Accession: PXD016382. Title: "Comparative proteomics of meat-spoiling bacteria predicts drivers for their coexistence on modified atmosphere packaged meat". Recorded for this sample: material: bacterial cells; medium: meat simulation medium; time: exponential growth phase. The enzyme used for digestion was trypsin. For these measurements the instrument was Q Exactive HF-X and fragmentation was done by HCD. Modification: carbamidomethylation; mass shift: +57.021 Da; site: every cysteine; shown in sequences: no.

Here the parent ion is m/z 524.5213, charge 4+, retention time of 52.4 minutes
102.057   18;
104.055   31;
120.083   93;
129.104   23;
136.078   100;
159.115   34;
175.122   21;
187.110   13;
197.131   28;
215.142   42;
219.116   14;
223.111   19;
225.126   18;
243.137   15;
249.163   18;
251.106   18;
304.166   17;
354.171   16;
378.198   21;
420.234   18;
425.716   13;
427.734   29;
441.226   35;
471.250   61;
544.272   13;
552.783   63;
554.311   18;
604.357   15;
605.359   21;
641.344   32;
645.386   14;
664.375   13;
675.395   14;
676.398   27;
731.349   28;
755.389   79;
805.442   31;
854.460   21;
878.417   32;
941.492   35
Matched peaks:
m/z 175.12: y1+
m/z 304.17: y2+
m/z 441.23: y3+
m/z 554.31: y4+
m/z 641.34: y5+
m/z 755.39: y6+
m/z 378.20: y6++
m/z 854.46: y7+
m/z 427.73: y7++
m/z 941.49: y8+
m/z 471.25: y8++
m/z 552.78: y9++
m/z 731.35: b7+
m/z 878.42: b8+
m/z 544.27: y9-NH3++
m/z 159.12: int. SV-CO
m/z 187.11: int. SV
m/z 223.11: int. YS-CO
m/z 251.11: int. YS
m/z 102.06: immonium E
m/z 104.06: immonium M
m/z 120.08: immonium F
m/z 136.08: immonium Y
Interpretation: MDKIGADFLYSVNSLHER - 0.99
Modified residues: none | Intensity explained: 71% | Backbone bonds with an ion: 11 of 17 | Precursor neutral mass: 2094.056 Da